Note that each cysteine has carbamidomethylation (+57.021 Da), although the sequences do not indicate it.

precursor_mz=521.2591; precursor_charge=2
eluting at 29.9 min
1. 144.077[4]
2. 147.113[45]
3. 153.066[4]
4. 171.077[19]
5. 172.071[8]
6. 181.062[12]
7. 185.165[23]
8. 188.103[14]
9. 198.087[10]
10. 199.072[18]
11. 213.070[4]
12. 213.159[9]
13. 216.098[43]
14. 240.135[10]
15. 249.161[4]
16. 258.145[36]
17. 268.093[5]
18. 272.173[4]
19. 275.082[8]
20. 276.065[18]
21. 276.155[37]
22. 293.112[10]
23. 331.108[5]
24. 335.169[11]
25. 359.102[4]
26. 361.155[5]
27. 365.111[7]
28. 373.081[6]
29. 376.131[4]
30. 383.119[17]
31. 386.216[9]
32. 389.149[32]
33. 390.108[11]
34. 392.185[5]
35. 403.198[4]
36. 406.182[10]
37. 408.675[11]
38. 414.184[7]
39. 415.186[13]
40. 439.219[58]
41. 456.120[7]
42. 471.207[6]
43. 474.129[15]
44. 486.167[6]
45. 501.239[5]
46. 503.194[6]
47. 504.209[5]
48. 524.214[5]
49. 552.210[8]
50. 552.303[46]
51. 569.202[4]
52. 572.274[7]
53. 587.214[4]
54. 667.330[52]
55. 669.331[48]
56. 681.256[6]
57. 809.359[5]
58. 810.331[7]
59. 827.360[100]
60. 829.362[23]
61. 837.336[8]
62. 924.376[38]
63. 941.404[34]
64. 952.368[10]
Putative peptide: LVCPADNPR
How sure: 0.99
Could also be: none found
Modifications: only the fixed ones
Calculated monoisotopic mass: 1040.5073 Da
Error: -3.5 ppm
Backbone bonds with an ion: 6 of 8
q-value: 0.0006
Species: Mus musculus
Measured neutral mass: 1040.504 Da
Residues the ladder does not order: L1-V2, P8-R9
Assignments: 272.173 -> y2 +PR, 386.216 -> y3 +N, 501.239 -> y4 +D, 572.274 -> y5 +A, 669.331 -> y6 +P, 335.169 -> y6^2+, 829.362 -> y7 +C, 415.186 -> y7^2+, 213.159 -> b2 +LV, 406.182 -> y7-H2O^2+, 185.165 -> a2
Likely co-fragmented peptide: TNCDLYEK, 2+, precursor 521.73. Ions: 147.113 -> y1, 216.098 -> b2, 276.155 -> y2, 376.131 -> b3, 439.219 -> y3, 552.303 -> y4, 667.330 -> y5, 827.360 -> y6, 941.404 -> y7

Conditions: The origin of the sample is Mus musculus. Washed mouse platelets stimulated with thrombin (0.5 U/ml, 5 min); releasate and pellet lysed in SDC, reduced, alkylated, trypsin-digested, StageTip cleanup; nanoLC C18 50 cm, 70 min gradient, Orbitrap DDA top-20 HCD. Conditions of this sample: genotype: wild type; material: platelet releasate; treatment: thrombin 0.5 U/ml; time: 5 min; sex: male. Enzymatic digestion was performed using trypsin. Instrument used: Q Exactive HF. Fragmentation used: HCD.